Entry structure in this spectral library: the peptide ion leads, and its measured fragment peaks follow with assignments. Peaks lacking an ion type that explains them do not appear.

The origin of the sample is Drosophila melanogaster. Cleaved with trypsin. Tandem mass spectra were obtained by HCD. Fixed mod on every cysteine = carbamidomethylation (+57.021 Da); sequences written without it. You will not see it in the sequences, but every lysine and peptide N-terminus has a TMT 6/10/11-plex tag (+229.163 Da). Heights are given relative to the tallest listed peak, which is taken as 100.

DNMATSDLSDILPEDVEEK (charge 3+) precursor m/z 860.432
104.053[6] "Imm-M";199.108[32] "int PE-CO";201.123[29] "int LS";203.066[10] "int SD";227.103[25] "int PE";229.118[8] "int DL";230.170[73] "whole tag";286.103[12] "int TSD-H2O"
298.140[11] "int SDL-H2O";304.114[12] "int TSD";316.150[9] "int SDL";342.130[63] "int PED";345.197[30] "b1";376.275[45] "y1";431.245[9] "a2";459.240[52] "b2"
505.318[39] "y2";562.286[31] "a3";590.281[78] "b3";616.351[6] "y3-H2O";633.323[16] "a4";634.361[33] "y3";661.318[76] "b4";733.430[20] "y4"
734.371[6] "a5";744.355[11] "b5-H2O";762.366[25] "b5";848.457[20] "y5";849.399[9] "b6";946.413[8] "b7-H2O";964.425[100] "b7";977.500[9] "y6"
1074.552[31] "y7";1279.568[42] "b10"
Match confidence: very strong, 99%

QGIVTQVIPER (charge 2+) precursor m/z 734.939
112.087[12] "Imm-R-NH3";158.093[15] "y1-NH3";175.119[86] "y1";199.108[15] "int PE-CO";212.103[12] "int TQ-H2O";227.103[15] "int PE";230.114[13] "int TQ";230.170[100] "whole tag"
330.234[16] "a1";358.229[25] "b1";384.188[29] "y3-NH3";401.215[26] "y3";415.251[22] "b2";500.340[12] "a3";528.336[31] "b3";627.404[24] "b4"
728.454[16] "b5";842.476[16] "y7";856.511[47] "b6";941.543[18] "y8";955.580[27] "b7";1111.649[31] "y10"
Match confidence: very strong, 99%

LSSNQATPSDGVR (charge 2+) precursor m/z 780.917
175.119[29] "y1";230.170[100] "whole tag";315.260[13] "a1";331.209[63] "y3";343.254[13] "b1";630.321[10] "y6";631.364[10] "b4";759.422[12] "b5"
830.460[13] "b6";931.507[12] "b7";1131.545[9] "y11";1218.574[14] "y12";1230.620[9] "b10"
Match confidence: strong, 90%

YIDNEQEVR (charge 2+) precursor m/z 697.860
101.071[18] "Imm-Q";112.087[14] "Imm-R-NH3";136.076[19] "Imm-Y";158.093[24] "y1-NH3";175.119[57] "y1";230.170[100] "whole tag";257.161[10] "y2-NH3";274.187[36] "y2"
365.239[12] "a1";393.234[29] "b1";478.323[9] "a2";506.319[15] "b2";531.289[12] "y4";621.345[30] "b3";735.387[20] "b4";774.374[14] "y6"
864.433[14] "b5"
Match confidence: very strong, 99%

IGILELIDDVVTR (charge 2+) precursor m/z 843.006
158.092[20] "y1-NH3";175.119[20] "y1";230.170[100] "whole tag";259.141[28] "y2-NH3";284.197[18] "int GIL";315.259[29] "a1";343.255[27] "b1";400.275[42] "b2"
413.237[20] "int GILE";474.305[23] "y4";513.361[22] "b3";589.332[22] "y5";626.444[19] "b4";755.486[56] "b5";868.568[24] "b6";930.523[21] "y8"
Match confidence: very strong, 99%